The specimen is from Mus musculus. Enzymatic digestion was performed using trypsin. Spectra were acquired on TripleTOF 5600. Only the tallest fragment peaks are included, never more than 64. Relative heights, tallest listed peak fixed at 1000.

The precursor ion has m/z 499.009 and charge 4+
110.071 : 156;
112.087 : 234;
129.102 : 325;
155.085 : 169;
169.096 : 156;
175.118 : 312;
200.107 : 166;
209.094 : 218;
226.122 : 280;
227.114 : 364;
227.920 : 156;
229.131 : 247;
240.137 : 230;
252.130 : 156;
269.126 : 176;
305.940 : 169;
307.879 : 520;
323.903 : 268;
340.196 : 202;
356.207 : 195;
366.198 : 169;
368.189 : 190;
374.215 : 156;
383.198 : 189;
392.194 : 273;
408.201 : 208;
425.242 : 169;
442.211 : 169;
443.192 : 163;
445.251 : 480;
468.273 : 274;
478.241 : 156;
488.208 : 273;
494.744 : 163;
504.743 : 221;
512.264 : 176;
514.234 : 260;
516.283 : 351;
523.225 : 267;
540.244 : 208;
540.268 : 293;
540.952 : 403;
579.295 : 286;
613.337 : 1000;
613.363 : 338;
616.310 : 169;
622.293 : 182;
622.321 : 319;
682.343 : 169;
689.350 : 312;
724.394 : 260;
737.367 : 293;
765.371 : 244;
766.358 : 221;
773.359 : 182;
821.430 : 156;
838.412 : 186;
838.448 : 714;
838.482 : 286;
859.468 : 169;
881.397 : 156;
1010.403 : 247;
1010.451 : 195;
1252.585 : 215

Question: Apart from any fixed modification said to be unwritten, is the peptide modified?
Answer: Nope.

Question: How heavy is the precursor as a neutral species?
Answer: 1992.007 Da. Working: subtract the proton mass 1.00728 from the m/z, then multiply by 4.

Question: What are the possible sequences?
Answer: {"KEDSRPGNRDPQPAAQAR": "99%"}

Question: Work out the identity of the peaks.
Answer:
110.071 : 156 [unknown];
112.087 : 234 [Imm-R-NH3];
129.102 : 325 [unknown];
155.085 : 169 [unknown];
169.096 : 156 [unknown];
175.118 : 312 [y1];
200.107 : 166 [unknown];
209.094 : 218 [unknown];
226.122 : 280 [unknown];
227.114 : 364 [unknown];
227.920 : 156 [unknown];
229.131 : 247 [y2-NH3];
240.137 : 230 [b2-H2O];
252.130 : 156 [unknown];
269.126 : 176 [unknown];
305.940 : 169 [unknown];
307.879 : 520 [unknown];
323.903 : 268 [unknown];
340.196 : 202 [unknown];
356.207 : 195 [unknown];
366.198 : 169 [unknown];
368.189 : 190 [internal QPAA];
374.215 : 156 [y3];
383.198 : 189 [unknown];
392.194 : 273 [unknown];
408.201 : 208 [unknown];
425.242 : 169 [unknown];
442.211 : 169 [unknown];
443.192 : 163 [unknown];
445.251 : 480 [y4];
468.273 : 274 [unknown];
478.241 : 156 [unknown];
488.208 : 273 [internal EDSR];
494.744 : 163 [p-NH3^4];
504.743 : 221 [unknown];
512.264 : 176 [unknown];
514.234 : 260 [unknown];
516.283 : 351 [y5];
523.225 : 267 [unknown];
540.244 : 208 [unknown];
540.268 : 293 [unknown];
540.952 : 403 [y15^3];
579.295 : 286 [y16^3];
613.337 : 1000 [y6];
613.363 : 338 [unknown];
616.310 : 169 [b5];
622.293 : 182 [y17^3];
622.321 : 319 [unknown];
682.343 : 169 [unknown];
689.350 : 312 [y13^2];
724.394 : 260 [unknown];
737.367 : 293 [unknown];
765.371 : 244 [unknown];
766.358 : 221 [b14-NH3^2];
773.359 : 182 [unknown];
821.430 : 156 [y8-NH3];
838.412 : 186 [unknown];
838.448 : 714 [y8];
838.482 : 286 [unknown];
859.468 : 169 [unknown];
881.397 : 156 [unknown];
1010.403 : 247 [unknown];
1010.451 : 195 [unknown];
1252.585 : 215 [b11]

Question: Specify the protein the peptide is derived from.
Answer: Solute carrier family 38 member 10 (Slc38a10, Q5I012), residues 589 to 606.

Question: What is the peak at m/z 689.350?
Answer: What appears at m/z 689.350 is y13^2, namely the last 13 residues (PGNRDPQPAAQAR), charge 2+.

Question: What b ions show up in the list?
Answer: b5 and b11.